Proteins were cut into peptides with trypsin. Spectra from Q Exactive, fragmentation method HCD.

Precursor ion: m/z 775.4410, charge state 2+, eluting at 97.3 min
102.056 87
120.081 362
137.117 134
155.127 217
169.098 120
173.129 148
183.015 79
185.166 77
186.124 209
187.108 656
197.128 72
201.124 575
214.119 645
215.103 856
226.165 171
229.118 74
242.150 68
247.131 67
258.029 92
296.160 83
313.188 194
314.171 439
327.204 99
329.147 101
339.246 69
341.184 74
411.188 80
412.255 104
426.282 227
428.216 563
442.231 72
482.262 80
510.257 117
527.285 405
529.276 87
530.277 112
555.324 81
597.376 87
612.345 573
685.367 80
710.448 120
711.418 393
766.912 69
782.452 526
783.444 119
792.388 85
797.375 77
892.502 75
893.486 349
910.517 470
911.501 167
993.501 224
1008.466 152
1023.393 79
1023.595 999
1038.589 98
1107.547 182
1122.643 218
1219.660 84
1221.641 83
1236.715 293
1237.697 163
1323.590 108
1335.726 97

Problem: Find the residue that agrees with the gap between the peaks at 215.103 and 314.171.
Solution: The two peaks differ by 99.068; this matches valine (V), residue mass 99.068.

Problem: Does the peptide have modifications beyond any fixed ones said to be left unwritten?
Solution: Yes; a heavy SILAC label on K15.

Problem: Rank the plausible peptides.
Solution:
  DVVNVLQAVGESLAK(+8)	99%

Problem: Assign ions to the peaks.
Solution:
- 1023.60: y10
- 215.10: b2
- 187.11: a2
- 214.12: VN internal
- 201.12: SL internal
- 612.35: y6
- 428.22: b4
- 782.45: y8
- 910.52: y9
- 314.17: b3
- 527.29: b5
- 711.42: y7
- 893.49: y9-NH3
- 1236.72: y12
- 426.28: y4
- 155.13: y1
- 186.12: VN-CO internal
- 313.19: VVN internal
- 226.17: y2
- 173.13: SL-CO internal
- 137.12: y1-H2O
- 510.26: b5-NH3
- 412.26: VVNV internal
- 327.20: NVL internal
- 102.06: E immonium
- 296.16: b3-H2O
- 555.32: y5
- 411.19: b4-NH3
- 892.50: y9-H2O
- 339.25: y3
- 242.15: LQ internal

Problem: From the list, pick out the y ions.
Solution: y1, y2, y3, y4, y5, y6, y7, y8, y9, y10 and y12.

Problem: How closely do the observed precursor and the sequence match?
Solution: Calculated m/z 775.4374 implies an error of +4.6 ppm.

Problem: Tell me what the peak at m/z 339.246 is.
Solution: At m/z 339.246 the ion is y3, which denotes the last 3 residues (LAK), charge 1+.